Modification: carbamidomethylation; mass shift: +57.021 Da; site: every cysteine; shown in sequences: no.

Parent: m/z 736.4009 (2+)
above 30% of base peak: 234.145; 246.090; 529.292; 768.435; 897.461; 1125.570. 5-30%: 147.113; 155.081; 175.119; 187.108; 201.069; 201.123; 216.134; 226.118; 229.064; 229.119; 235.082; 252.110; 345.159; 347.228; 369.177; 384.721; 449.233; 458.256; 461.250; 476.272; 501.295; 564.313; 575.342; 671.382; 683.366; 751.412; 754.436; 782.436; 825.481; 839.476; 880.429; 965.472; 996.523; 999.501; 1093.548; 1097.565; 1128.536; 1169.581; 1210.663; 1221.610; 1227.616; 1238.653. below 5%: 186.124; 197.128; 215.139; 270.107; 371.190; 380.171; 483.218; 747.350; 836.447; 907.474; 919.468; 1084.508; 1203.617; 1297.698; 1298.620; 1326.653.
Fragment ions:
- y1, 147.113
- int(PG), 155.081
- int(IS), 201.123
- y2-H2O, 216.134
- int(APG), 226.118
- int(VE), 229.119
- y2, 234.145
- y3, 347.228
- int(PGVD), 369.177
- int(GVDV), 371.190
- b9^2, 449.233
- b4, 458.256
- y4, 476.272
- a5, 501.295
- b5, 529.292
- y5, 575.342
- b7, 683.366
- a8, 754.436
- b8, 782.436
- b9-NH3, 880.429
- b9, 897.461
- b10, 996.523
- b11, 1125.570
- a12, 1210.663
- b12, 1238.653
Leading candidate: RVAMAPGVDVEISK
Confidence: 0.99
Modifications: none
Matched intensity: 50%
Backbone bonds with an ion: 9 of 13
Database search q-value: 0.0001
Protein: Large ribosomal subunit protein uL6 alpha-beta domain-containing protein (MMYC01_203019, A0A175W821)
Observed mass: 1470.787 Da
Order taken from the database: R1-M4, P6-G7
Probably mixed in: MNVECAPPLTNAR (2+, m/z 736.85): y1 175.119, b2 246.090, b3 345.159, y6 671.382, y7 768.435, y8 839.476, y9 999.501, y11 1227.616

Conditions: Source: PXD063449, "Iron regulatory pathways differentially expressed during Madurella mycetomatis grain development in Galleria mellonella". Sample species: Madurella mycetomatis. Sample conditions: strain: MM55; material: mycelia; treatment: iron limitation; time: 7 days; medium: iron-deplete yeast nitrogen base with glucose and glutamine, pH 6.5; extract: SDS lysate, FASP tryptic digest. Proteolysis: trypsin. Tandem mass spectra were obtained on Q Exactive by means of HCD fragmentation.